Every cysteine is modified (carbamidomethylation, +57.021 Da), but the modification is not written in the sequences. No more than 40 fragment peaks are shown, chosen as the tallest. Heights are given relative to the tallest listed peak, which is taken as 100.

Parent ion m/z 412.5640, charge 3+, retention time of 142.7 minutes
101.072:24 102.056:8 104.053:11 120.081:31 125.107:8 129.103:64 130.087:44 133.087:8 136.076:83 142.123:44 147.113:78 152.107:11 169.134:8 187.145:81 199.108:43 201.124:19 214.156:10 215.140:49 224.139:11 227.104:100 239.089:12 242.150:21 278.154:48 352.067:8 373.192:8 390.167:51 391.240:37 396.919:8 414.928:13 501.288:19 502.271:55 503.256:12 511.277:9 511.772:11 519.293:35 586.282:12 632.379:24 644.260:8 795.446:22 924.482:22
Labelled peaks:
y1 +K	147.11
y2 +M	278.15
y3 +L	391.24
y4 +Q	519.29
y5 +L	632.38
y6 +Y	795.45
y7 +E	924.48
y8^2 +P	511.28
b2 +LT	215.14
y1-H2O	129.10
y1-NH3	130.09
y4-H2O	501.29
y4-NH3	502.27
b5-H2O	586.28
a2	187.15
internal TP	199.11
internal LQ-CO	214.16
internal PE	227.10
internal LQ	242.15
internal QLM	373.19
internal PEY	390.17
internal PEYL	503.26
Imm-Q	101.07
Imm-E	102.06
Imm-M	104.05
Imm-Y	136.08
Plausible peptides:
  LTPEYLQLMK (prob. 99%)
Modified residues: none; Calculated monoisotopic mass: 1234.6631 Da; Share of listed intensity explained: 83%; Backbone bonds with an ion: 8 of 9; Measured neutral mass: 1234.670 Da; Residues the ladder does not order: L1-T2

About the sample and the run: The sample was sourced from Homo sapiens. Recorded for this sample: material: colorectal tissue, microdissected cells (FFPE); clinical group: adenoma. Digestion of the proteins employed trypsin. Peptides were fragmented with HCD.